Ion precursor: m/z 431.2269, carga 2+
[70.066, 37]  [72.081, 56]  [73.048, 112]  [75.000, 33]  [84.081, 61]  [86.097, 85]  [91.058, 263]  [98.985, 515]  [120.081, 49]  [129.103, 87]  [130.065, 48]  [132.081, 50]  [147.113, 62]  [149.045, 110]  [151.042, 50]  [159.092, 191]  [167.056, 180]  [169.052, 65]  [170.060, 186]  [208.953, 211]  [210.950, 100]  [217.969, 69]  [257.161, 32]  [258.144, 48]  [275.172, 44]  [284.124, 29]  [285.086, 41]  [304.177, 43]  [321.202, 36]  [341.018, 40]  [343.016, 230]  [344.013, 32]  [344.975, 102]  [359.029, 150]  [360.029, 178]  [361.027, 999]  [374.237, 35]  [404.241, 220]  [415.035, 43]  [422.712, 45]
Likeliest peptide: WDSVVQK (90%)
Modified residues: none; Molecular formula: C39H60N10O12; Calculated mass: 860.4392 Da; Mass error: +0.0 ppm; Explained intensity: 13%; Backbone bonds with an ion: 3 of 6; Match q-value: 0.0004; Protein's organism: Mus musculus; Observed mass: 860.439 Da
Peak annotations: imm(V) = 72.081 | imm(K-17) = 84.081 | y_1-18 = 129.103 | y_1 = 147.113 | imm(W) = 159.092 | y_2-18 = 257.161 | y_2-17 = 258.144 | y_2 = 275.172 | y_3 = 374.237 | prec-17^2+ = 422.712

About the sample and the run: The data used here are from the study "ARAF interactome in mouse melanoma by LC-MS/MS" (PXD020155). In terms of species, the sample is from Mus musculus. Sample details: strain: NRAS-mutated mouse melanoma cells; material: cultured melanoma cells; medium: HAM F-12 with 10% fetal bovine serum; extract: anti-ARAF immunoprecipitation, on-bead tryptic digest. Digested with trypsin. The instrument in this experiment was Q Exactive HF-X; ions were fragmented by HCD.